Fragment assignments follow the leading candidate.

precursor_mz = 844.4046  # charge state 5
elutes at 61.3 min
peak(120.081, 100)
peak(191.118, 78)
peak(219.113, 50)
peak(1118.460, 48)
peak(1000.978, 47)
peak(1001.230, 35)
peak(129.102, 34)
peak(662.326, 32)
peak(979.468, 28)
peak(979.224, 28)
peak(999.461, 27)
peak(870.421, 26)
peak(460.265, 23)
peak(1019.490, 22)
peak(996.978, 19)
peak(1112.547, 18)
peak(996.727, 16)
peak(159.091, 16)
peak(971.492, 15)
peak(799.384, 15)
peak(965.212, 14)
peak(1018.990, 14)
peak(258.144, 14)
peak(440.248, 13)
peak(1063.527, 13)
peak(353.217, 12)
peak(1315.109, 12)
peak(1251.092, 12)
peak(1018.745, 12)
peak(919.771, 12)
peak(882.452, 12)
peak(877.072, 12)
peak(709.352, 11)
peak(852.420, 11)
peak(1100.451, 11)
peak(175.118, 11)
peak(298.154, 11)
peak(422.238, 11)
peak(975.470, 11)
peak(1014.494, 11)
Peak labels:
- 120.081: imm(F)
- 191.118: a2
- 219.113: b2
- 662.326: y5
- 999.461: y8
- 870.421: y7
- 460.265: y3
- 1112.547: y9
- 159.091: imm(W)
- 799.384: y6
- 258.144: int. KE
- 1063.527: y17++
- 709.352: y17+++
- 175.118: y1
Candidate peptides:
#1 FASGGC(cam)DNLIKLWKEEEDGQWKEEQKLEAHSDWVR | 90%
Modified residues: carbamidomethylation on C6 | Elemental formula: C186H277N51O60S | Theoretical neutral mass: 4216.9913 Da | Precursor mass error: -1.1 ppm | Protein match: Protein SEC13 homolog (SEC13, P55735) | Measured neutral mass: 4216.987 Da

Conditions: The sample analysed here came from Homo sapiens. The peptides come from proteins digested with trypsin. Ion dissociation was performed by HCD.